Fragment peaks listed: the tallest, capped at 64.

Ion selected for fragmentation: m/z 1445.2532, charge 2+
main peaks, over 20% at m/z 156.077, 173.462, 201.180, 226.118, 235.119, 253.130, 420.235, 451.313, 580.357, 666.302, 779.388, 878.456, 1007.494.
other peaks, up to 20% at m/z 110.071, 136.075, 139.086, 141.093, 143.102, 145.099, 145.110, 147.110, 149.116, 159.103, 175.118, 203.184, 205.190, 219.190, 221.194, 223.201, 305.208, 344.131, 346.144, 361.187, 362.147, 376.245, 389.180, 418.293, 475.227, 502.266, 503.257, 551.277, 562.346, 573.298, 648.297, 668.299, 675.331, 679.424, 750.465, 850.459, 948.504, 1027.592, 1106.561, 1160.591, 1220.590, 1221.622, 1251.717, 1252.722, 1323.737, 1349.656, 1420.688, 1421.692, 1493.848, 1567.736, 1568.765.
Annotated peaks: 451.313: y1 +K(itraq8), 580.357: y2 +E, 679.424: y3 +V, 750.465: y4 +A, 1251.717: y8, 420.235: b1 +(itraq8)-D, 551.277: b2 +M, 666.302: b3 +D, 779.388: b4 +L, 878.456: b5 +V, 1007.494: b6 +E, 1106.561: b7 +V, 1220.590: b8 +N, 1349.656: b9 +E, 1420.688: b10 +A, 1567.736: b11 +F, 562.346: y2-H2O, 648.297: b3-H2O, 850.459: a5, 226.118: int PQ, 389.180: int PQY, 502.266: int PQYL, 573.298: int PQYLA, 136.075: imm(Y), 305.208: intact tag, 1252.722: y8 iso1
Top candidate: (itraq8)-DMDLVEVNEAFAPQYLAVEK(itraq8) 99%
Modifications: an iTRAQ 8-plex tag on the N-terminus and an iTRAQ 8-plex tag on K20 | Elemental formula: C116[13C]14H205N29[15N]2O40S | Monoisotopic mass: 2888.5091 Da | Precursor mass error: -6.0 ppm | Share of listed intensity explained: 58% | Cleavages seen: 16 of 19 | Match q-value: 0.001 | Source protein: Acetyl-CoA acyltransferase 2 (ACAA2, A0A8D0NUH5) | Residues: 313-332 | Taxon: Sus scrofa | Precursor neutral mass: 2888.492 Da | Residues the ladder does not order: P13-L16

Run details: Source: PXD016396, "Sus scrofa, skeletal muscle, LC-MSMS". This sample is of Sus scrofa domesticus origin. Experimental condition: run type: fraction series; strain: Duroc x Landrace x Large White crossbred; material: longissimus dorsi skeletal muscle; multiplexed diets: control (1.31% lysine), lysine deficiency (0.83% lysine), lysine rescue, pooled reference; fraction: 12. Peptides were produced with trypsin as the protease. MS/MS on Orbitrap Fusion, fragmentation by HCD.